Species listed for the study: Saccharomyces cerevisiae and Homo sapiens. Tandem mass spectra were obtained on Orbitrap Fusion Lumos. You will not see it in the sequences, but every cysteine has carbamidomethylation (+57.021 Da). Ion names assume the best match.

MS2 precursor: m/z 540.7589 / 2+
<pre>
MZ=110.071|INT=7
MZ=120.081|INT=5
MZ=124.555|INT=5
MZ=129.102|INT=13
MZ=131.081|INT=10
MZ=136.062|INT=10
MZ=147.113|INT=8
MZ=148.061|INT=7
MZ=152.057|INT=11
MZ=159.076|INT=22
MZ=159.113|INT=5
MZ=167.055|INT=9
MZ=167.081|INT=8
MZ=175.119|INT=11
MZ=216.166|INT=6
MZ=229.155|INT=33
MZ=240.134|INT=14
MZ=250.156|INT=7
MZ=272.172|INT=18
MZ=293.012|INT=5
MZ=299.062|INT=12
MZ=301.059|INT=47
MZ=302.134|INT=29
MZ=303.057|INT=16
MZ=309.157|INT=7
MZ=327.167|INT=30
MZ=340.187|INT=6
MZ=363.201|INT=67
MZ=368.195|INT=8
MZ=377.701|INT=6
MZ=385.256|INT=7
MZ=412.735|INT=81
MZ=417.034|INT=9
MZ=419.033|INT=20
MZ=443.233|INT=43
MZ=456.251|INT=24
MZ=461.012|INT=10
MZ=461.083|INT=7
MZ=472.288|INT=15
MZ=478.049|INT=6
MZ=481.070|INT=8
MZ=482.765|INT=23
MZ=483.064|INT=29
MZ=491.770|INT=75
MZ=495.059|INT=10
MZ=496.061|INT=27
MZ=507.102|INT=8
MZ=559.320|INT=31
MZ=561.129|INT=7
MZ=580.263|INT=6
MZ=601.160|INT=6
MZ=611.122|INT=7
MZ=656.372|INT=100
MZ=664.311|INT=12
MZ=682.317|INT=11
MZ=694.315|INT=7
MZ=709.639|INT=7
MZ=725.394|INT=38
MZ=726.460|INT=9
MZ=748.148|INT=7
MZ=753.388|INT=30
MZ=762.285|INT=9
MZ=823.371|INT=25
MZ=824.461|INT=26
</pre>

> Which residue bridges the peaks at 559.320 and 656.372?
The difference is 97.052, which corresponds to proline (P), residue mass 97.053.

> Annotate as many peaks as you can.
131.081: a2 | 159.076: b2 | 175.119: y1 | 240.134: b3-H2O | 272.172: y2 | 327.167: b4-H3PO4 | 363.201: y7-H3PO4 2+ | 385.256: y3 | 412.735: y8-H3PO4 2+ | 456.251: y9-H3PO4 2+ | 472.288: y4 | 491.770: parent-H3PO4 2+ | 559.320: y5 | 656.372: y6 | 725.394: y7-H3PO4 | 823.371: y7 | 824.461: y8-H3PO4

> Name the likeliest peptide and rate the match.
ASVS[Phospho]PSSLPR (confidence 0.99)